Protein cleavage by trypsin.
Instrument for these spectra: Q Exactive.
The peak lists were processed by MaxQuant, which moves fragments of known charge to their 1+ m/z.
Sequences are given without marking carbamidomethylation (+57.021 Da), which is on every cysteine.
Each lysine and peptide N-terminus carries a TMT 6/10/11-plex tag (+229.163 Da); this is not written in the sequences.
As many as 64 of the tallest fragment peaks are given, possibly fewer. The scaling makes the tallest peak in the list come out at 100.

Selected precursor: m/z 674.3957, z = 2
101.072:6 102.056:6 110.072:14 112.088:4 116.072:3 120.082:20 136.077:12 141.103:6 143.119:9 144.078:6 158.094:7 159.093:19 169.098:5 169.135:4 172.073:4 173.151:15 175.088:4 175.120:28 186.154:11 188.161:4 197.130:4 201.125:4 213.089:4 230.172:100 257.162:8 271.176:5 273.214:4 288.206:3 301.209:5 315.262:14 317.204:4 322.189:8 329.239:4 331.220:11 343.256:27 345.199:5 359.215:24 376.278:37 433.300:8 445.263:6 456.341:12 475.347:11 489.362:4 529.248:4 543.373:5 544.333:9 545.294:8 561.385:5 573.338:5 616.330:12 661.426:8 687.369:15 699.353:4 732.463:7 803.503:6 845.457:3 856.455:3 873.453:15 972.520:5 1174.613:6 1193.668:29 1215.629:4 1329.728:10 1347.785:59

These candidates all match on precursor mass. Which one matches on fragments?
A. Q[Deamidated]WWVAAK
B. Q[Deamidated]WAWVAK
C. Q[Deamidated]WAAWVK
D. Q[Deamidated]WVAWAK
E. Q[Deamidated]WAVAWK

Option C. Matched ions (b and y): 5 for A, 7 for B, 11 for C, 5 for D and 7 for E.

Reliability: almost certain, 99%
Marked peaks: 159.09 imm(W) | 230.17 tag ion | 331.22 a1 | 359.22 b1 | 376.28 y1 | 475.35 y2 | 545.29 b2 | 616.33 b3 | 661.43 y3 | 687.37 b4 | 732.46 y4 | 803.50 y5 | 845.46 a5 | 873.45 b5 | 972.52 b6 | 1347.79 parent